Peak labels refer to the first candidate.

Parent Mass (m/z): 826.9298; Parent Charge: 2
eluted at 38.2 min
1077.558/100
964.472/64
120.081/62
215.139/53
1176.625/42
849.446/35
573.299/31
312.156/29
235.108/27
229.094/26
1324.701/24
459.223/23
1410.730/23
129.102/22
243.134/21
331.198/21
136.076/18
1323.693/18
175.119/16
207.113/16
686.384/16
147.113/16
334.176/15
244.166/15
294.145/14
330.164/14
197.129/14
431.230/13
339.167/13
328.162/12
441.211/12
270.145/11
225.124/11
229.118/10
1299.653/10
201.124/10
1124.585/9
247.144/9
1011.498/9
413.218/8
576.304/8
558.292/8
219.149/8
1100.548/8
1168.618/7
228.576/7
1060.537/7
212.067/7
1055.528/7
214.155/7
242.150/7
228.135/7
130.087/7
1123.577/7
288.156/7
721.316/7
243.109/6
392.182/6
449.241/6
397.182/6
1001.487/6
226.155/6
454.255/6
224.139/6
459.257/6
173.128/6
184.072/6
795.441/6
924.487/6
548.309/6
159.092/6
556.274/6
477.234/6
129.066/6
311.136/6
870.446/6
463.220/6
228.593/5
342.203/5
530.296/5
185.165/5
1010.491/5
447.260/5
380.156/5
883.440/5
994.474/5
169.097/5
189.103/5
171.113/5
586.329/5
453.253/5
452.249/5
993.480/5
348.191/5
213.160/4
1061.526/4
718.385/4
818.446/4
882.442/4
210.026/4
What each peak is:
m/z 147.113: y1 +K
m/z 244.166: y2 +P
m/z 331.198: y3 +S
m/z 459.257: y4 +Q
m/z 573.299: y5 +N
m/z 686.384: y6 +I
m/z 849.446: y7 +Y
m/z 964.472: y8 +D
m/z 1077.558: y9 +L
m/z 1176.625: y10 +V
m/z 1323.693: y11 +F
m/z 1410.730: y12 +S
m/z 243.134: b2 +EL
m/z 330.164: b3 +S
m/z 477.234: b4 +F
m/z 576.304: b5 +V
m/z 129.102: y1-H2O
m/z 130.087: y1-NH3
m/z 226.155: y2-H2O
m/z 556.274: y5-NH3
m/z 1060.537: y9-NH3
m/z 225.124: b2-H2O
m/z 312.156: b3-H2O
m/z 459.223: b4-H2O
m/z 558.292: b5-H2O
m/z 215.139: a2
m/z 449.241: a4
m/z 548.309: a5
m/z 173.128: internal LS-CO
m/z 185.165: internal VL-CO
m/z 201.124: internal LS
m/z 207.113: internal SF-CO
m/z 213.160: internal VL
m/z 219.149: internal FV-CO
m/z 228.135: internal IN
m/z 229.118: internal LD
m/z 235.108: internal SF
m/z 243.109: internal NQ
m/z 247.144: internal FV
m/z 334.176: internal SFV
m/z 348.191: internal LSF
m/z 392.182: internal LDY
m/z 447.260: internal LSFV
m/z 120.081: imm F
m/z 136.076: imm Y
m/z 1324.701: y11 iso1
Assignment: ELSFVLDYINQSPK
Conf.: 99%
PTMs: none | Calculated monoisotopic mass: 1651.8457 Da | Precursor mass error: -0.4 ppm | Matched intensity: 68% | Bonds covered: 12 of 13 | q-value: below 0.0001 | From protein: WD repeat-containing protein 75 (WDR75, Q8IWA0) | Protein positions: 146-159 | Taxon: Homo sapiens | Measured neutral mass: 1651.845 Da | Order taken from the database: E1-L2

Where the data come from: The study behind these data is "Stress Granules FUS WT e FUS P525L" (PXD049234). Taxonomy: Homo sapiens. Sample details: material: stress granule immunoprecipitate; genotype: FUS P525L; treatment: anti-GFP pull-down (GFP-G3BP1); stress: sodium arsenite 0.5 mM. The sample was digested using trypsin. Which instrument and fragmentation? Orbitrap Exploris 480 and HCD.